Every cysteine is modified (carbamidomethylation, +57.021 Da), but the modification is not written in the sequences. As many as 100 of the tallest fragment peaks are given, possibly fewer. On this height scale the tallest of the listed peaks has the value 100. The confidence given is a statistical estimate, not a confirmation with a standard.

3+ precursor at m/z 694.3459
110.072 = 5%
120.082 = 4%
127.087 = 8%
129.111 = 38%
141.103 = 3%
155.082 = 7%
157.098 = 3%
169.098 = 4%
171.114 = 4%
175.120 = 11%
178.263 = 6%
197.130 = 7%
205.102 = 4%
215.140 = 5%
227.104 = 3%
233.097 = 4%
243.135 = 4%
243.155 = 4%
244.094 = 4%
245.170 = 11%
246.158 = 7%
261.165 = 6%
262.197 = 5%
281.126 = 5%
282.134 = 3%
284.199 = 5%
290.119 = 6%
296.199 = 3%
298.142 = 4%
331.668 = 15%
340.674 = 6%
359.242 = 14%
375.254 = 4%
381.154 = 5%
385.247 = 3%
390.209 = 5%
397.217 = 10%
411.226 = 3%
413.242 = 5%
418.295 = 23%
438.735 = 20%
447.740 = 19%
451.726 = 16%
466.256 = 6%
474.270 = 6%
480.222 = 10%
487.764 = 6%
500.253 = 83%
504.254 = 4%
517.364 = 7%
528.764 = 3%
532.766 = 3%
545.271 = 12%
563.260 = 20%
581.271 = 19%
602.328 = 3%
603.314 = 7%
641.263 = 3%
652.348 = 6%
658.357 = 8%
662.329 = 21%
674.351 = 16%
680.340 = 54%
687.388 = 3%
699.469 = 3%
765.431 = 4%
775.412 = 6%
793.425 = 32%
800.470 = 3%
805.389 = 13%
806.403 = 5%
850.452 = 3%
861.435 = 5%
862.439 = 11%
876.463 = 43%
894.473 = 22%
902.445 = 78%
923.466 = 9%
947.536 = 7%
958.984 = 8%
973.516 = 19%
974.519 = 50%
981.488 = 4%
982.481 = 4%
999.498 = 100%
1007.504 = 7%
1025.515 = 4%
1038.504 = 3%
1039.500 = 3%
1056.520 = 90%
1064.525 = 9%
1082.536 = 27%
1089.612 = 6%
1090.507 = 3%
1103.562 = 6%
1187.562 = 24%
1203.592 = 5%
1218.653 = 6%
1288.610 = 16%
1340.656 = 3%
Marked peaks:
175.120 y1 +R
359.242 y3 +AL
474.270 y4 +D
603.314 y5 +E
674.351 y6 +A
805.389 y7 +M
902.445 y8 +P
451.726 y8(2+)
999.498 y9 +P
500.253 y9(2+)
1056.520 y10 +G
528.764 y10(2+)
1187.562 y11 +M
1288.610 y12 +T
381.154 b4
480.222 b5 +V
581.271 b6 +T
680.340 b7 +V
340.674 b7(2+)
793.425 b8 +L
397.217 b8(2+)
894.473 b9 +T
447.740 b9(2+)
1025.515 b10 +M
1082.536 b11 +G
981.488 y9-H2O
982.481 y9-NH3
1038.504 y10-H2O
1039.500 y10-NH3
563.260 b6-H2O
282.134 b6-H2O(2+)
662.329 b7-H2O
331.668 b7-H2O(2+)
775.412 b8-H2O
876.463 b9-H2O
438.735 b9-H2O(2+)
1007.504 b10-H2O
504.254 b10-H2O(2+)
1064.525 b11-H2O
532.766 b11-H2O(2+)
652.348 a7
765.431 a8
127.087 internal GP-CO
155.082 internal GP
197.130 internal LT-H2O
205.102 internal TM-CO
215.140 internal LT
233.097 internal TM
244.094 internal GGE
290.119 internal TMG
641.263 internal PPMAED
110.072 imm. H
Putative IDs:
1. HGGEVTVLTMGPPMAEDALR	99%
Molecular formula: C88H145N25O29S2 | Monoisotopic mass: 2080.0081 Da | Mass error: +3.7 ppm | Matched intensity: 72% | Cleavages seen: 15 of 19 | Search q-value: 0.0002 | Protein's organism: Rhizobium etli

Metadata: The biological material was derived from Rhizobium etli CFN 42. The sample: strain: CFN42; material: bacteroids from root nodules; setting: symbiosis with Phaseolus vulgaris; time: 18 days post-inoculation. Digestion: trypsin. Spectra were recorded on LTQ using HCD fragmentation.